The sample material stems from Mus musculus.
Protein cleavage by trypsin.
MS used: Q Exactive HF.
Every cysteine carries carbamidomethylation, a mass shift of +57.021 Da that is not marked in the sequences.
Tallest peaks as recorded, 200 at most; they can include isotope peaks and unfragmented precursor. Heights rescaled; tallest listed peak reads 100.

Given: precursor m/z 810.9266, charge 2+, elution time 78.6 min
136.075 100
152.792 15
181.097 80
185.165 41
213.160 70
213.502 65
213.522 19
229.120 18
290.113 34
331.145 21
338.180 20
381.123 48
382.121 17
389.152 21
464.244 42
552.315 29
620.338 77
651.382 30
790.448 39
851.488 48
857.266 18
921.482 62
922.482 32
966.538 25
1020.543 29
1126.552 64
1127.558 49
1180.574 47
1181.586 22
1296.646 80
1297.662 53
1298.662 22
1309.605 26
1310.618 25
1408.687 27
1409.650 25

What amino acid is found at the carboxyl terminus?
R, that is, arginine.

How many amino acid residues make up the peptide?
The peptide is 14 residues long.

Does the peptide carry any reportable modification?
Reportable modification: yes; acetylation on K8.

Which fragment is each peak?
y4 464.24; y6 +GV 620.34; y7 +K[Acetyl] 790.45; y8 +M 921.48; y9 +V 1020.54; y10 +C 1180.57; y11 +E 1309.61; y12 +V 1408.69; b2 +LV 213.16; a2 185.17; y8+i 922.48; y10+i 1181.59; y11+i 1310.62

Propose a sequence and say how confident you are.
LVVECVMK[Acetyl]GVTSTR
Certainty: 0.99
Apparently also in the isolation window: YCGLCDSIVTIYR [z=2] - y2 338.18; b3 381.12; y4 552.32; y5 651.38; y9 1126.55